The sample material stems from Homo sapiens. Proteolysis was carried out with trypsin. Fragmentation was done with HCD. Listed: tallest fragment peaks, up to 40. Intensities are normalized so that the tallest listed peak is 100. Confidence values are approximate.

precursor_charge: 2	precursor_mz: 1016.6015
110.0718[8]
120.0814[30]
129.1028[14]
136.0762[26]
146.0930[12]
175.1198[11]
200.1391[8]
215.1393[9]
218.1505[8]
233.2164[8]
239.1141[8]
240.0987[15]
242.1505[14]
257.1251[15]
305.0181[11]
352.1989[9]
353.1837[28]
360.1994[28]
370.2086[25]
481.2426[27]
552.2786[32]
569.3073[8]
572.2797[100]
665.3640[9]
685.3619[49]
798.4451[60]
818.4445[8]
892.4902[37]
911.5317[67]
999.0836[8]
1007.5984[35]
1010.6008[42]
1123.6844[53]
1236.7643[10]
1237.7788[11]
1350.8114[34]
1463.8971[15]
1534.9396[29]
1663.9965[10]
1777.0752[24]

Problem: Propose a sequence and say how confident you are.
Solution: QQLQALNLLVILLPDANR - secure

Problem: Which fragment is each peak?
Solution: {"y1": 175.1198, "b2-H2O": 239.1141, "b2-NH3": 240.0987, "internal QL": 242.1505, "b2": 257.1251, "b3-H2O": 352.1989, "b3-NH3": 353.1837, "y3": 360.1994, "b3": 370.2086, "b4-NH3": 481.2426, "b5-NH3": 552.2786, "b5": 569.3073, "y5": 572.2797, "b6-NH3": 665.3640, "y6": 685.3619, "y7": 798.4451, "b8-NH3": 892.4902, "y8": 911.5317, "p-H2O²⁺": 1007.5984, "y9": 1010.6008, "y10": 1123.6844, "y11": 1236.7643, "y12": 1350.8114, "y13": 1463.8971, "y14": 1534.9396}

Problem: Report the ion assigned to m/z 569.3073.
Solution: At m/z 569.3073 the ion is b5, which denotes the first 5 residues (QQLQA), charge 1+.

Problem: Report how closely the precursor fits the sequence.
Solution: Calculated m/z 1016.5993 implies an error of +2.2 ppm.

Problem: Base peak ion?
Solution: For m/z 572.2797, the assignment is y5: the last 5 residues (PDANR), charge 1+.

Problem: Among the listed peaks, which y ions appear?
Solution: y1, y3, y5, y6, y7, y8, y9, y10, y11, y12, y13 and y14.